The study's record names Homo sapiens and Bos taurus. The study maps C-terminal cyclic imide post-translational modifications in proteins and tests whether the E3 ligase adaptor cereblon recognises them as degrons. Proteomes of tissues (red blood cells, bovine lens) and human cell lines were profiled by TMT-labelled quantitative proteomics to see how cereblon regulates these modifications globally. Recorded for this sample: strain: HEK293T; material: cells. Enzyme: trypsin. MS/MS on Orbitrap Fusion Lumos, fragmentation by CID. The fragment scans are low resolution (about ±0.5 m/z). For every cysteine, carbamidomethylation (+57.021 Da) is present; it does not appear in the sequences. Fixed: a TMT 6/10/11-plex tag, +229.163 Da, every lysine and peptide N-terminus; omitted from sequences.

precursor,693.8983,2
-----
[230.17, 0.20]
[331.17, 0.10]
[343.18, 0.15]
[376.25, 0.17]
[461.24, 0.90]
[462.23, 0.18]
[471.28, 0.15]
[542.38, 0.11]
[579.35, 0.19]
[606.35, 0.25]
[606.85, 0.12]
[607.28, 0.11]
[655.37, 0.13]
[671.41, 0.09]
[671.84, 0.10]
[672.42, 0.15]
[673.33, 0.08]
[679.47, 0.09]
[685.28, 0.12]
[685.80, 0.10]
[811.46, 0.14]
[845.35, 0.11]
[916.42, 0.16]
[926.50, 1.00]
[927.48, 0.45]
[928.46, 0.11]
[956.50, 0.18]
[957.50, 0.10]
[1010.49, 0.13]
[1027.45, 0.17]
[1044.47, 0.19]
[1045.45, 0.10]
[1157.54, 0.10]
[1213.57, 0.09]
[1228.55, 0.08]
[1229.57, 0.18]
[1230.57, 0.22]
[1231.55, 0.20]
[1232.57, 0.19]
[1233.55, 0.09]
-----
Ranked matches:
1. ISELLQGGAGGR - more likely than not
2. LQVDEELRR - less likely
The evidence is split between these peptides.
Measured neutral mass: 1385.782 Da
Annotated peaks, assuming the first:
b(1) 343.18
b(4) 672.42
b(4) M+1 673.33
y(9)-NH3 811.46
b(8)-NH3 1010.49
b(8) 1027.45
y(11) 1044.47
y(11) M+1 1045.45